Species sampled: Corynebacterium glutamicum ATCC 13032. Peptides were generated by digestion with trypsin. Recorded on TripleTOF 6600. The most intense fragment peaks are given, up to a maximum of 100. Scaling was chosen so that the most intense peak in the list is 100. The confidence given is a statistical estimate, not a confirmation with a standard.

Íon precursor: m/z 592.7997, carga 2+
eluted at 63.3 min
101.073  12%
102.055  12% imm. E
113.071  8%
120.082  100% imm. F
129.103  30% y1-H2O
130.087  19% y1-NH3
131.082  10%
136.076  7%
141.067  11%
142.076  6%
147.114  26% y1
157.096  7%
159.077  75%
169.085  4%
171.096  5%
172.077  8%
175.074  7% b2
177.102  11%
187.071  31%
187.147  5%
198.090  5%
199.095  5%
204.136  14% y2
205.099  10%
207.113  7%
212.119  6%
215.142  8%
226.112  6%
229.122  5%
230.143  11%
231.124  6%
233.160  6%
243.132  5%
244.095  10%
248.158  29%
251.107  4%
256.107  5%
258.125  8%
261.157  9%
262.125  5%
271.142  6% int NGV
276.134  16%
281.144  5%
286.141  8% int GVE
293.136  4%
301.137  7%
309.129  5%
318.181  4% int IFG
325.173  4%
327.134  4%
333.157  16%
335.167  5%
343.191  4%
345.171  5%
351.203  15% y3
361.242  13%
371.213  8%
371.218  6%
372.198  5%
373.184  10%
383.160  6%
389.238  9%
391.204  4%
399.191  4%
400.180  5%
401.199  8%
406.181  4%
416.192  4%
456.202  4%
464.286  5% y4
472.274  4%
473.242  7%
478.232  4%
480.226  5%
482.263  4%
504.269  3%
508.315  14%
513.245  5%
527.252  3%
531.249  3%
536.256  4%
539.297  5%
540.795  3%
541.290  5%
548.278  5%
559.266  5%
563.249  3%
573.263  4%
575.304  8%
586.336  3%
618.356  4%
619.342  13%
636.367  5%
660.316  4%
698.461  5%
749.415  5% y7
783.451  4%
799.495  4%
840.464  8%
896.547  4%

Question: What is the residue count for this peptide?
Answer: The peptide is 11 residues long.

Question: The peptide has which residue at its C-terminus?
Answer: Lysine, symbol K.

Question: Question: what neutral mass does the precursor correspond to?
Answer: 1183.585 Da, the result of (m/z minus 1.00728) times 2.

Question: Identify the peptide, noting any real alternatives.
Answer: {"SSFNGVEIFGK": "99%"}

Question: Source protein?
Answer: D-3-phosphoglycerate dehydrogenase (Cgl1284, Q8NQY7), residues 135 to 145.